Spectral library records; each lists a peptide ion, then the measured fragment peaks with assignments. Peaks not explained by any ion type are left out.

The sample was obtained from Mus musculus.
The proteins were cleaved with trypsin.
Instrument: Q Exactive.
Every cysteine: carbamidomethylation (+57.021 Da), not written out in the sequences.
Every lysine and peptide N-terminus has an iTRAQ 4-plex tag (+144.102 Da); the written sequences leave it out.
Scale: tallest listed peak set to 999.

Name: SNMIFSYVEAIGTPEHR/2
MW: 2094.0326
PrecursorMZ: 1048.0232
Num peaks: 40
110.07 95 imm(H)
120.08 29 imm(F)
136.08 62 imm(Y)
145.11 136 whole tag
158.09 37 y1-NH3
175.12 299 y1
204.15 61 a1
227.10 30 internal PE
232.14 107 b1
249.10 31 internal EH-H2O
267.11 33 internal EH
295.15 101 y2-NH3
312.18 278 y2
318.19 27 a2
328.17 30 b2-H2O
346.18 577 b2
364.16 42 internal PEH
449.23 585 a3
459.21 26 b3-H2O
477.23 999 b3
521.25 122 y4-NH3
538.27 177 y4
562.32 170 a4
590.31 424 b4
639.32 27 y5
679.31 32 y6-NH3
696.35 129 y6
737.38 108 b5
806.40 103 b6-H2O
809.42 67 y7
824.41 64 b6
863.44 35 y8-NH3
880.46 168 y8
969.46 69 b7-H2O
1009.50 86 y9
1108.57 108 y10
1271.64 69 y11
1358.67 103 y12
1505.74 140 y13
1618.82 49 y14
Posterior probability: 0.99

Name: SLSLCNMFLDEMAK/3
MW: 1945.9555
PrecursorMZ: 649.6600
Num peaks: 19
102.06 84 imm(E)
104.05 145 imm(M)
120.08 754 imm(F)
133.04 100 imm(C(cam))
145.11 232 whole tag
291.21 999 y1
362.25 386 y2
414.25 102 b3-H2O
432.26 164 b3
493.29 277 y3
527.33 153 b4-H2O
545.34 120 b4
622.34 190 y4
705.38 113 b5
737.36 312 y5
801.41 111 b6-H2O
819.41 590 b6
850.45 155 y6
950.46 237 b7
Posterior probability: 0.99

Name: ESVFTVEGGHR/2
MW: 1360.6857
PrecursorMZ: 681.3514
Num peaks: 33
110.07 371 imm(H)
120.08 83 imm(F)
145.11 573 whole tag
158.09 173 y1-NH3
175.12 999 y1
246.16 437 a1
252.11 98 internal GGH
274.15 525 b1
295.15 133 y2-NH3
312.18 82 y2
333.19 100 a2
343.17 133 b2-H2O
352.17 95 y3-NH3
361.18 694 b2
409.19 198 y4-NH3
426.22 644 y4
432.26 380 a3
442.24 173 b3-H2O
460.25 594 b3
538.23 110 y5-NH3
555.26 204 y5
579.33 122 a4
607.32 275 b4
654.33 274 y6
672.34 165 p-H2O²⁺
690.36 257 b5-H2O
708.37 106 b5
738.36 89 y7-NH3
755.38 552 y7
902.45 977 y8
1001.52 211 y9
1070.53 101 y10-H2O
1088.55 811 y10
Posterior probability: 0.99

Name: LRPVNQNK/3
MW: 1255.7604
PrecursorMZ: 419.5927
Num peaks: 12
101.07 58 imm(Q)
145.11 516 whole tag
291.21 999 y1
388.23 162 y2-NH3
397.27 275 b2-NH3
405.26 402 y2
413.92 84 p-NH3³⁺
414.30 45 b2
516.29 97 y3-NH3
593.39 62 b4-NH3
647.36 50 y4
724.46 61 b5
Posterior probability: 0.99

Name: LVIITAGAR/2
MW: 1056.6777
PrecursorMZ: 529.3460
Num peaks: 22
145.11 424 whole tag
158.09 164 y1-NH3
175.12 613 y1
213.16 88 internal VI
230.20 178 a1
246.16 54 y2
258.19 403 b1
286.15 115 y3-NH3
303.18 69 y3
326.24 60 internal VII
357.19 75 y4-NH3
357.26 442 b2
374.21 114 y4
442.35 55 a3
458.24 72 y5-NH3
470.35 262 b3
475.26 307 y5
583.43 62 b4
588.35 571 y6
666.47 64 b5-H2O
701.43 760 y7
800.50 999 y8
Posterior probability: 0.99